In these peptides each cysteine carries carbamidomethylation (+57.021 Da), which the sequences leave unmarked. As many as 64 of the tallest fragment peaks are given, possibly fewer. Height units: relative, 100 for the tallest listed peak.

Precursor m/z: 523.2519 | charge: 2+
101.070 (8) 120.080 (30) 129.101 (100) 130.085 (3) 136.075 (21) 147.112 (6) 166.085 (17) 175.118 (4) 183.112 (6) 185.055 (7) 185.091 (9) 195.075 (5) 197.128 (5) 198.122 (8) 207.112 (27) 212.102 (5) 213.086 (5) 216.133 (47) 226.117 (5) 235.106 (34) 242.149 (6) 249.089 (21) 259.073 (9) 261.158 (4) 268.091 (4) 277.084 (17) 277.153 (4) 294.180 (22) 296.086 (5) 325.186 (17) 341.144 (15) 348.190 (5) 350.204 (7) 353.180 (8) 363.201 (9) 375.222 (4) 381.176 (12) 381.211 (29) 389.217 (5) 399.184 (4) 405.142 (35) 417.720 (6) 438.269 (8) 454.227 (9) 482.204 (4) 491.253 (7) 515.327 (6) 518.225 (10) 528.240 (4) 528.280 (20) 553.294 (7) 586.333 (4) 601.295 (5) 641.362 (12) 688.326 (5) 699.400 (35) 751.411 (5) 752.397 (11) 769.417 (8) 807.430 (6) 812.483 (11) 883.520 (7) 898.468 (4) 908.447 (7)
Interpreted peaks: y1 = 166.085, y2 = 294.180, y3 = 381.211, y4 = 528.280, y5 = 641.362, y6 = 769.417, y7 = 898.468, b2 = 277.084, b3 = 405.142, b4 = 518.225, y2-NH3 = 277.153, y3-H2O = 363.201, y6-H2O = 751.411, y6-NH3 = 752.397, b2-CH4SO = 213.086, b2-H2O = 259.073, b3-CH4SO = 341.144, b4-CH4SO = 454.227, b5-CH4SO = 601.295, b6-CH4SO = 688.326, a2 = 249.089, prec-CH4SO(2+) = 491.253, int. LFS = 348.190, int. QLF = 389.217, imm Q = 101.070, imm F = 120.080
Hits:
1. M[Oxidation]EQLFSKF (high, 99%)
Elemental formula: C48H72N10O14S
Precursor mass error: -5.5 ppm
Explained intensity: 41%
Cleavages seen: 7 of 7
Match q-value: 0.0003
Protein match: C4-type zinc ribbon domain-containing protein (Fjoh_0234, A5FNF0)
Protein positions: 252-259
Organism: Flavobacterium johnsoniae
Residues whose order the peaks leave open: none

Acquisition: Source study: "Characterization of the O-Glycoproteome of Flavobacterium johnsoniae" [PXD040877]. The sample is from Flavobacterium johnsoniae UW101. Sample details: strain: UW101; material: soluble fraction; extract: SDS-PAGE gel bands, trypsin digest. The enzyme used for digestion was trypsin. MS instrument: Orbitrap Fusion Lumos.